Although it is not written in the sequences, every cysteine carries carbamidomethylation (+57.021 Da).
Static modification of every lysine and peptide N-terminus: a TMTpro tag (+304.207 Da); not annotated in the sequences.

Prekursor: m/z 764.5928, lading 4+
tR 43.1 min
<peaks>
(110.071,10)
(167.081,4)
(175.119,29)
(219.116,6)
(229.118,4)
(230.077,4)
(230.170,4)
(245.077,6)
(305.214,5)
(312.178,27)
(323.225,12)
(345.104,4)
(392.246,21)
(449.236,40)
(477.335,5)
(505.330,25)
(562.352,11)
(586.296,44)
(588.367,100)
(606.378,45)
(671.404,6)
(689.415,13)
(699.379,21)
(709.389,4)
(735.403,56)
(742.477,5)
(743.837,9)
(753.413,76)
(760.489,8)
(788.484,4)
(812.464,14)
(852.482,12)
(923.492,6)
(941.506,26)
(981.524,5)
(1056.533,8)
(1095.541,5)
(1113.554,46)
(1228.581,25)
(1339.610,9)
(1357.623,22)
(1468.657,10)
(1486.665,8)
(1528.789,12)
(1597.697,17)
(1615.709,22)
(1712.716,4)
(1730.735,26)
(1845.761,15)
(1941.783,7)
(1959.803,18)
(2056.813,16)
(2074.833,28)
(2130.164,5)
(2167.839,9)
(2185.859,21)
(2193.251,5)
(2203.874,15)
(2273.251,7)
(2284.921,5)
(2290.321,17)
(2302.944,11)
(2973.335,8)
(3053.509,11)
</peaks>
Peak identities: 588.367 (b3-H2O) | 753.413 (b4) | 735.403 (b4-H2O) | 1113.554 (y9) | 606.378 (b3) | 586.296 (y4) | 449.236 (y3) | 175.119 (y1) | 2074.833 (y17) | 312.178 (y2) | 941.506 (y7) | 1730.735 (y14) | 505.330 (b2) | 1228.581 (y10) | 1357.623 (y11) | 1615.709 (y13) | 699.379 (y5) | 2185.859 (y18-H2O) | 392.246 (b1) | 1959.803 (y16) | 1597.697 (y13-H2O) | 2056.813 (y17-H2O) | 1845.761 (y15) | 2203.874 (y18) | 812.464 (y6) | 689.415 (b4-CH4SO) | 852.482 (b5) | 2302.944 (y19) | 110.071 (Imm-H) | 1468.657 (y12-H2O) | 743.837 (y12++) | 1339.610 (y11-H2O) | 1056.533 (y8) | 1486.665 (y12) | 1941.783 (y16-H2O) | 245.077 (int(ED)) | 923.492 (y7-H2O) | 477.335 (a2) | 1095.541 (y9-H2O) | 2284.921 (y19-H2O) | 305.214 (tag ion) | 981.524 (b6) | 230.077 (int(DN)) | 788.484 (b5-CH4SO) | 1712.716 (y14-H2O) | 345.104 (int(DND)) | 229.118 (int(VE))
Hits:
1. SLTM[Oxidation]VEDNDDEEEDGDELLHHHR (secure, 99%)
PTMs: oxidation on M4
Bonds covered: 22 of 22
Measured neutral mass: 3054.342 Da

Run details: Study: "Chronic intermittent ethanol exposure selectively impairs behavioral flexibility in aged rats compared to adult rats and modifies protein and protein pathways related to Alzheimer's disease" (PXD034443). Sample species: Rattus norvegicus. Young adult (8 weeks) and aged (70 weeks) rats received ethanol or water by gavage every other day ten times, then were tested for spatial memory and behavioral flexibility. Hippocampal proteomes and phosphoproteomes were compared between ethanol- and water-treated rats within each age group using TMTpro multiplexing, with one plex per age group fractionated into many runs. The sample: material: hippocampus; time: aged (70 weeks old at start); tmt mix: ethanol gavage and water gavage rats; fraction: 24. The protease here was trypsin. Run on Q Exactive HF.